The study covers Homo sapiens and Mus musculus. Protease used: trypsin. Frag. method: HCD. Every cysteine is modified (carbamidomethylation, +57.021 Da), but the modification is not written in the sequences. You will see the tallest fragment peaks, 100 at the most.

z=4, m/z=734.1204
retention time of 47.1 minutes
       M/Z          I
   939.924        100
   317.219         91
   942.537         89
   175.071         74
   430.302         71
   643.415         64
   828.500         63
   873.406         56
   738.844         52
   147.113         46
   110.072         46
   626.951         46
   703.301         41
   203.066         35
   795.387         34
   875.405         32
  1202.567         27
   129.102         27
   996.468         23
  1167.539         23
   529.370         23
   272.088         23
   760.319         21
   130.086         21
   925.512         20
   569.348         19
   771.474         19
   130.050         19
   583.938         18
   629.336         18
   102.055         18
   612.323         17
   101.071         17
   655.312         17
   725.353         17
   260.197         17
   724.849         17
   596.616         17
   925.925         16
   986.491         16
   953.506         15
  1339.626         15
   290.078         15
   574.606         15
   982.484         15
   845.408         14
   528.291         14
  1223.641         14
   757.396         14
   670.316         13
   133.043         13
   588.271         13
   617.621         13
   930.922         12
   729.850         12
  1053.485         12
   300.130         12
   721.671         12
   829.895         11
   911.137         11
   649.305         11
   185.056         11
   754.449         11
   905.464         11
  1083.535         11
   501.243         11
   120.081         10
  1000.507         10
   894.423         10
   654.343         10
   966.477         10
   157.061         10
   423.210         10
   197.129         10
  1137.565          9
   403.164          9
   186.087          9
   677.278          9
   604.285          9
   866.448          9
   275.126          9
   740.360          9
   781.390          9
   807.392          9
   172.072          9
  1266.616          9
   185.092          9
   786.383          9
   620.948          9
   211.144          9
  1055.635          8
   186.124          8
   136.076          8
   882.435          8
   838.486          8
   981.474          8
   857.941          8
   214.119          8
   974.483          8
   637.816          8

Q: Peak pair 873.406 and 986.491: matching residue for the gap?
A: Observed difference: 113.085. Matching residue: leucine or isoleucine (L/I). Residue mass: 113.084.

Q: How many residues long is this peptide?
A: It has 27 residues.

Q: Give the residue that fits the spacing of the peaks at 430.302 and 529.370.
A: The residue mass of valine (V) is 99.068, which matches the gap of 99.068.

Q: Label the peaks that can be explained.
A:
mz,ion
147.11,y1
260.20,y2
317.22,y3
430.30,y4
529.37,y5
643.42,y6
771.47,y7
828.50,y8
942.54,y9
866.45,y15^2
974.48,y17^2
911.14,y25^3
203.07,b2
588.27,b6
703.30,b7
760.32,b8
873.41,b9
986.49,b10
1202.57,b12
1339.63,b13
670.32,b13^2
738.84,b14^2
795.39,b15^2
875.41,b16^2
583.94,b16^3
939.92,b17^2
626.95,b17^3
996.47,b18^2
1053.49,b19^2
721.67,b20^3
129.10,y1-18
130.09,y1-17
754.45,y7-17
925.51,y9-17
857.94,y15-17^2
185.06,b2-18
272.09,b3-18
786.38,b15-18^2
930.92,b17-18^2
175.07,a2
845.41,a9
172.07,internal NG
186.09,internal GQ
186.12,internal NV-28
214.12,internal NV
275.13,internal HH
290.08,internal CE
300.13,internal NGQ
403.16,internal ICE
101.07,Imm-Q
102.06,Imm-E
110.07,Imm-H
133.04,Imm-C(cam)

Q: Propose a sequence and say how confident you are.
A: DSSAARN(+0.98)GLLTDHHICEINGQNVIGLK
Posterior probability: 98%

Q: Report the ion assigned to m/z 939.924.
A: The peak at m/z 939.924 is assigned to b17^2, which represents the first 17 residues (DSSAARNGLLTDHHICE), charge 2+.

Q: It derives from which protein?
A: Syntenin-1 (Sdcbp, O08992, Mus musculus), residues 225 to 251.

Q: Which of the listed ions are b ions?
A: b2, b6, b7, b8, b9, b10, b12, b13, b14, b15, b16, b17, b18, b19 and b20.

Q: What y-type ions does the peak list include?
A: y1, y2, y3, y4, y5, y6, y7, y8, y9, y15, y17 and y25.